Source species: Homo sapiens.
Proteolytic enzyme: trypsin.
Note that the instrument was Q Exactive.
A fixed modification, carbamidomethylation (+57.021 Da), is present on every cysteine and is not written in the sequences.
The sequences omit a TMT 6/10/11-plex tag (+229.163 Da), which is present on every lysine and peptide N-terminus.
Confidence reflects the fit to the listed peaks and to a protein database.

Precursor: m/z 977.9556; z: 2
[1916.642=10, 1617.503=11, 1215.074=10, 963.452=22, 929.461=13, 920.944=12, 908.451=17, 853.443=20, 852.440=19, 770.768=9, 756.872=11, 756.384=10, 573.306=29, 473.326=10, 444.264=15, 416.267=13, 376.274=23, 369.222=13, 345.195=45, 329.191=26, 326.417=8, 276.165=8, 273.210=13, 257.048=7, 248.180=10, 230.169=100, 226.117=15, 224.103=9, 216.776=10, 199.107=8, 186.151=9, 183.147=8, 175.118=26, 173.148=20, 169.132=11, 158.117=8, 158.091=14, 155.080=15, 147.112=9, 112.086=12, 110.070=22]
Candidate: DVEFQDGWPRS[+79.9663]PGR [0.90]
Modifications: phosphorylation on S11 | Precursor error: +1.5 ppm | Explained intensity: 46% | Bond coverage: 6 of 13 | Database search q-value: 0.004 | Protein: Signal-induced proliferation-associated 1-like protein 3 (SIPA1L3, O60292) | Protein positions: 148-161
Peak identities: {"175.118": "y1", "329.191": "y3", "345.195": "b1", "444.264": "b2", "573.306": "b3", "963.452": "b6", "158.091": "y1-NH3", "756.872": "y13-H3PO4(2+)", "416.267": "a2", "112.086": "imm(R-NH3)", "230.169": "cleaved tag"}